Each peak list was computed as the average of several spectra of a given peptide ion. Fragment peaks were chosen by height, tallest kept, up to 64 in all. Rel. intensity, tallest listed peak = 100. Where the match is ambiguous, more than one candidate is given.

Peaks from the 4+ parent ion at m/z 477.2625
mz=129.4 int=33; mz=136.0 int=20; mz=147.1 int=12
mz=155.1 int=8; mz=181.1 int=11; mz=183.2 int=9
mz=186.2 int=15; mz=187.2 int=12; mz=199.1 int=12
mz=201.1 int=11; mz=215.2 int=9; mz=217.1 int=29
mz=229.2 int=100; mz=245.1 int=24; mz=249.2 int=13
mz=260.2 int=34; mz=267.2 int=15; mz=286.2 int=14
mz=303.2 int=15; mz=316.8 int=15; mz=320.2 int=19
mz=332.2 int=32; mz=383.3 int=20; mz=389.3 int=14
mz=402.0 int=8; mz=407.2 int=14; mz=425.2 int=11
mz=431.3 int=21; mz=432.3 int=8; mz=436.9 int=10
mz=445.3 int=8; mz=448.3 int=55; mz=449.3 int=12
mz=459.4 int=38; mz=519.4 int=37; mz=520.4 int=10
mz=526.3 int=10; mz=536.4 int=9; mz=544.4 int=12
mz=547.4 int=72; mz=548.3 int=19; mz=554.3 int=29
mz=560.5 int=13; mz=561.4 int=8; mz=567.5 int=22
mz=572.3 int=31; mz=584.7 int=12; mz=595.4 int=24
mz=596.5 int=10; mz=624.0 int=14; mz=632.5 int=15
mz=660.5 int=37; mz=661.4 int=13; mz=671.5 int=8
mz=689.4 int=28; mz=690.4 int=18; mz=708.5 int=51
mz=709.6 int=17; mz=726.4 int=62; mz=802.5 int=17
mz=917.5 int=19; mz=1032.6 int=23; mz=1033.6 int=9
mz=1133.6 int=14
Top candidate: YRQVILTDDIEEVGKK
Probability: 0.99
Alternative assignments: none found
Molecular formula: C84H140N22O28
Calculated mass: 1905.0207 Da
Intensity explained: 43%
Annotation: 547.4 (b(4)), 448.3 (b(3)), 459.4 (y(8)^2+), 660.5 (b(5)), 519.4 (a(4)), 332.2 (y(3)), 689.4 (y(6)), 1032.6 (y(9)), 567.5 (y(10)^2+), 431.3 (y(4)), 320.2 (b(2)), 917.5 (y(8)), 548.3 (b(4) iso1), 802.5 (y(7)), 303.2 (b(2)-NH3), 632.5 (a(5)), 1133.6 (y(10)), 624.0 (y(11)^2+), 661.4 (b(5) iso1), 560.5 (y(5)), 147.1 (y(1)), 449.3 (b(3) iso1), 1033.6 (y(9) iso1), 671.5 (y(12)-H2O^2+ or y(6)-H2O), 402.0 (y(7)^2+), 432.3 (y(4) iso1)

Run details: Taxon: Zea mays. Which fragmentation method? HCD. MS2 resolution: low (0.5 m/z tolerance).